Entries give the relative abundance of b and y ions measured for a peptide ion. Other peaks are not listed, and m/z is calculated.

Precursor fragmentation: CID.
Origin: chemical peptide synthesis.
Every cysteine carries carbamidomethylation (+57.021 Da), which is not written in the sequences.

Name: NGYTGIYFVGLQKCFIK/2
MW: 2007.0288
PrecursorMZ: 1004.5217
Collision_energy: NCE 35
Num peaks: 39
335.135 6 b3
407.265 5 y3
436.183 5 b4
493.204 3 b5
497.281 4 y8^2+
546.815 4 y9^2+
567.296 15 y4
606.288 5 b6
620.350 7 y10^2+
695.391 13 y5
701.881 12 y11^2+
721.377 5 b13^2+
758.423 8 y12^2+
769.352 2 b7
786.934 19 y13^2+
801.393 14 b14^2+
823.449 25 y6
837.458 36 y14^2+
874.927 16 b15^2+
916.420 13 b8
918.990 32 y15^2+
931.469 22 b16^2+
936.534 18 y7
947.500 29 y16^2+
993.555 77 y8
1015.488 8 b9
1072.510 11 b10
1092.623 48 y9
1185.594 21 b11
1239.692 45 y10
1313.652 7 b12
1402.755 100 y11
1441.747 3 b13
1515.839 10 y12
1572.861 19 y13
1601.778 4 b14
1673.908 15 y14
1748.846 9 b15
1861.931 8 b16

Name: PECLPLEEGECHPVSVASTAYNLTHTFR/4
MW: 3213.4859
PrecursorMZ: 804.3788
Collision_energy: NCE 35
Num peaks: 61
227.103 1 b2
258.813 1 y6^3+
280.651 1 y4^2+
296.828 1 y7^3+
322.187 1 y2
331.174 2 y5^2+
351.182 1 y8^3+
374.861 2 y9^3+
387.133 10 b3
423.235 2 y3
461.233 1 y12^3+
494.256 1 y13^3+
500.217 7 b4
523.267 1 y14^3+
526.270 4 y8^2+
556.290 1 y15^3+
560.294 7 y4
588.641 2 y16^3+
597.270 2 b5
612.312 4 y10^2+
634.327 2 y17^3+
661.342 10 y5
687.671 7 y18^3+
710.354 11 b6
726.300 2 b12^2+
730.685 1 y19^3+
740.881 3 y13^2+
749.692 3 y20^3+
774.426 9 y6
784.397 3 y14^2+
792.706 7 y21^3+
824.361 8 b14^2+
839.397 3 b7
882.457 20 y16^2+
888.469 5 y7
905.766 100 y24^3+
917.411 1 b16^2+
950.987 1 y17^2+
965.109 4 b26^3+
968.439 3 b8
996.445 2 b18^2+
1025.461 1 b9
1031.002 3 y18^2+
1039.818 3 y27^3+
1046.969 1 b19^2+
1051.532 6 y8
1082.488 3 b20^2+
1095.523 2 y19^2+
1122.569 7 y9
1124.034 5 y20^2+
1154.503 3 b10
1221.041 2 b22^2+
1223.617 2 y10
1277.583 1 b23^2+
1310.649 3 y11
1314.534 2 b11
1328.107 1 b24^2+
1358.145 2 y24^2+
1381.686 2 y12
1567.786 1 y14
1647.714 1 b14

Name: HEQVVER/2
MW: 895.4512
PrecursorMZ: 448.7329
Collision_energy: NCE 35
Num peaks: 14
175.119 13 y1
267.109 38 b2
304.162 2 y2
315.682 1 y5^2+
361.677 1 b6^2+
380.203 1 y6^2+
395.167 3 b3
403.230 4 y3
494.236 1 b4
502.298 1 y4
593.304 4 b5
630.357 100 y5
722.347 13 b6
759.400 65 y6

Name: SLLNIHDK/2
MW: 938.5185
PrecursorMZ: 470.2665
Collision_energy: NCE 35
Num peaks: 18
147.113 4 y1
201.123 71 b2
262.140 15 y2
313.666 1 y5^2+
314.207 5 b3
339.700 4 b6^2+
370.208 43 y6^2+
397.214 1 b7^2+
399.199 37 y3
426.751 9 y7^2+
428.250 4 b4
512.283 12 y4
541.334 5 b5
626.326 49 y5
678.393 22 b6
739.410 100 y6
793.420 13 b7
852.494 1 y7

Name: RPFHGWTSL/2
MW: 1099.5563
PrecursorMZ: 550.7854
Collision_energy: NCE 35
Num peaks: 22
219.134 22 y2
254.161 30 b2
269.648 2 b4^2+
298.159 3 b5^2+
320.182 19 y3
350.674 1 y6^2+
391.198 37 b6^2+
401.230 15 b3
424.208 3 y7^2+
441.722 99 b7^2+
472.735 2 y8^2+
485.238 100 b8^2+
506.261 11 y4
538.288 53 b4
563.282 3 y5
595.310 26 b5
700.341 22 y6
781.389 71 b6
847.410 20 y7
882.437 31 b7
944.462 2 y8
969.469 4 b8

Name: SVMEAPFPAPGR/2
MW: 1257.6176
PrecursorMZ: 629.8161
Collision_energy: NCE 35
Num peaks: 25
187.108 1 b2
232.140 1 y2
318.148 2 b3
322.679 1 y6^2+
329.193 18 y3
371.206 2 y7^2+
400.230 2 y4
406.724 1 y8^2+
447.191 6 b4
471.246 1 y9^2+
497.283 26 y5
518.228 64 b5
536.766 23 y10^2+
586.300 1 y11^2+
615.281 2 b6
644.352 3 y6
741.404 100 y7
762.349 18 b7
812.441 13 y8
859.402 1 b8
930.439 19 b9
941.484 6 y9
1027.492 1 b10
1072.524 4 y10
1084.513 1 b11

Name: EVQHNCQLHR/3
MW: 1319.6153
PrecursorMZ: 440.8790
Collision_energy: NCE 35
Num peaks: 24
175.119 37 y1
213.135 6 y3^2+
229.118 13 b2
277.164 6 y4^2+
312.178 42 y2
357.177 34 b3
357.179 34 y5^2+
384.658 25 b6^2+
414.201 69 y6^2+
425.262 100 y3
448.688 9 b7^2+
482.730 67 y7^2+
494.236 16 b4
505.230 23 b8^2+
546.759 51 y8^2+
553.320 41 y4
573.759 32 b9^2+
596.294 58 y9^2+
608.279 5 b5
713.351 3 y5
768.309 1 b6
827.394 1 y6
896.368 1 b7
1009.452 1 b8

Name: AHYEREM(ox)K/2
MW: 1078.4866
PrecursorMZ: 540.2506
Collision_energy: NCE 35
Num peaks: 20
209.103 52 b2
251.108 5 b4^2+
290.150 67 y4^2+
294.148 22 y2
329.159 2 b5^2+
354.671 11 y5^2+
372.167 15 b3
393.680 5 b6^2+
423.191 12 y3
436.203 12 y6^2+
467.198 34 b7^2+
501.209 31 b4
504.732 37 y7^2+
579.292 17 y4
657.310 14 b5
708.334 23 y5
786.353 42 b6
871.398 100 y6
933.388 24 b7
1008.457 1 y7

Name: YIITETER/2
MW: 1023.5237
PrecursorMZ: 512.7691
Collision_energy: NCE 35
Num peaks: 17
175.119 1 y1
267.630 1 y4^2+
277.155 39 b2
304.162 1 y2
318.153 1 y5^2+
374.695 4 y6^2+
390.239 11 b3
405.209 5 y3
431.237 1 y7^2+
491.286 4 b4
534.252 7 y4
620.329 2 b5
635.299 35 y5
721.377 1 b6
748.384 100 y6
850.419 1 b7
861.468 1 y7

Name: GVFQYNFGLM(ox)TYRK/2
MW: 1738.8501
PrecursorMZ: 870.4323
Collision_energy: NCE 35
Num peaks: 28
303.214 7 y2
304.166 6 b3
432.224 6 b4
466.277 8 y3
516.271 1 y8^2+
567.325 31 y4
573.292 2 y9^2+
595.287 12 b5
654.824 9 y10^2+
714.360 28 y5
718.853 24 y11^2+
792.387 100 y12^2+
797.380 9 b13^2+
827.444 17 y6
841.922 5 y13^2+
856.399 15 b7
884.466 58 y7
913.420 2 b8
1026.504 11 b9
1031.534 45 y8
1145.577 75 y9
1173.540 6 b10
1274.587 3 b11
1308.641 54 y10
1436.699 13 y11
1437.651 8 b12
1583.767 3 y12
1593.752 4 b13

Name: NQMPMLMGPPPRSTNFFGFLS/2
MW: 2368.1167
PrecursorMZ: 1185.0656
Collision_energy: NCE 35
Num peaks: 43
366.202 1 y3
374.149 7 b3
423.224 1 y4
471.202 8 b4
570.292 8 y5
588.296 5 y10^2+
602.242 4 b5
685.349 4 y12^2+
715.327 15 b6
717.361 8 y6
719.344 4 b13^2+
762.386 6 y14^2+
826.889 7 b15^2+
831.404 8 y7
846.367 23 b7
884.448 7 y16^2+
900.423 10 b16^2+
903.389 13 b8
932.451 12 y8
949.968 10 y17^2+
973.957 20 b17^2+
998.495 100 y18^2+
1000.441 14 b9
1019.483 15 y9
1064.015 40 y19^2+
1076.002 86 b19^2+
1097.494 14 b10
1128.044 12 y20^2+
1175.584 11 y10
1194.547 3 b11
1272.637 11 y11
1350.648 9 b12
1369.690 17 y12
1437.680 8 b13
1466.743 78 y13
1523.764 90 y14
1538.728 14 b14
1652.771 13 b15
1654.805 29 y15
1767.889 12 y16
1799.839 18 b16
1946.907 3 b17
1995.982 27 y18

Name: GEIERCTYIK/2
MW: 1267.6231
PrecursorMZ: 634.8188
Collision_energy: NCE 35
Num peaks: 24
187.071 1 b2
260.197 14 y2
300.155 5 b3
342.673 1 y5^2+
373.169 1 b6^2+
420.723 10 y6^2+
423.260 11 y3
423.692 11 b7^2+
429.198 3 b4
485.245 4 y7^2+
505.224 13 b8^2+
524.308 5 y4
541.787 64 y8^2+
561.766 3 b9^2+
585.299 8 b5
606.308 2 y9^2+
684.339 7 y5
745.330 6 b6
840.440 16 y6
846.377 21 b7
969.482 5 y7
1009.441 83 b8
1082.566 3 y8
1122.525 100 b9

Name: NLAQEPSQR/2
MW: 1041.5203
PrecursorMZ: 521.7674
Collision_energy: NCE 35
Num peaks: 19
175.119 1 y1
228.134 50 b2
244.135 1 y4^2+
299.171 33 b3
303.178 1 y2
372.685 3 y6^2+
390.210 3 y3
408.204 12 y7^2+
427.230 13 b4
464.746 8 y8^2+
487.262 68 y4
556.273 34 b5
616.305 50 y5
653.325 1 b6
740.357 1 b7
744.363 71 y6
815.401 100 y7
868.416 3 b8
928.485 1 y8